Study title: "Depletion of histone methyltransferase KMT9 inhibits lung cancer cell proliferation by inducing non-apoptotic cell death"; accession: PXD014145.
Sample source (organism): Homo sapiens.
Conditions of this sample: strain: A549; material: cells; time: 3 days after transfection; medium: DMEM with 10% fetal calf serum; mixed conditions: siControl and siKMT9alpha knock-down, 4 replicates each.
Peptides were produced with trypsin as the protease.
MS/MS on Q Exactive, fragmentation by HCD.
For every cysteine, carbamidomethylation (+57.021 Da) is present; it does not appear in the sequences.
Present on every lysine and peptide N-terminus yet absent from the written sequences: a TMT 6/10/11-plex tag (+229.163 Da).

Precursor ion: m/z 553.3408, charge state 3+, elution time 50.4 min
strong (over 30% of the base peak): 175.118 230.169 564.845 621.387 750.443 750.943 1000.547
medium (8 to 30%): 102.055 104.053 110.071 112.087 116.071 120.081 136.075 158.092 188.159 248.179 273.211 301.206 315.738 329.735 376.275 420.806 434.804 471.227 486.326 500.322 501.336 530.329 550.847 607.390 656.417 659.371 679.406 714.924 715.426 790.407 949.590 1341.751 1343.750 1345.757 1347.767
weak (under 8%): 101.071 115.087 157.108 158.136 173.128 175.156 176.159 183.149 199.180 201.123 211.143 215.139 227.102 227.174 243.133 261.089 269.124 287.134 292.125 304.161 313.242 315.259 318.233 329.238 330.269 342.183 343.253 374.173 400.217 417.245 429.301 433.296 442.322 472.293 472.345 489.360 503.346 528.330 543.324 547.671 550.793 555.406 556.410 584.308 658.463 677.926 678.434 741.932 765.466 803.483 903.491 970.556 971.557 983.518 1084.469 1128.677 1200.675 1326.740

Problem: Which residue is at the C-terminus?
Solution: Arginine (R)

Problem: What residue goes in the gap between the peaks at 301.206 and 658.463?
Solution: The step is 357.257; lysine (K) with a TMT 6/10/11-plex tag has residue mass 357.258 and matches it.

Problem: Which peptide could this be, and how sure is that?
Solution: AKPLMELIER
Confidence in the match: secure

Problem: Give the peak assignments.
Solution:
- 102.06: imm. E
- 104.05: imm. M
- 112.09: imm. R-NH3
- 157.11: y1-H2O
- 158.09: y1-NH3
- 175.12: y1
- 230.17: intact tag
- 273.21: a1
- 287.13: y2-NH3
- 301.21: b1
- 304.16: y2
- 329.74: b2(2+)
- 342.18: internal PLM
- 374.17: internal LME
- 400.22: y3-NH3
- 417.25: y3
- 434.80: b4(2+)
- 471.23: internal PLME
- 500.32: b5(2+)
- 530.33: y4
- 564.85: b6(2+)
- 584.31: internal PLMEL
- 621.39: b7(2+)
- 658.46: b2
- 659.37: y5
- 677.93: b8(2+)
- 678.43: b8(2+) isotope
- 679.41: y9(2+)
- 790.41: y6
- 903.49: y7
- 983.52: y8-NH3
- 1000.55: y8
- 1128.68: b6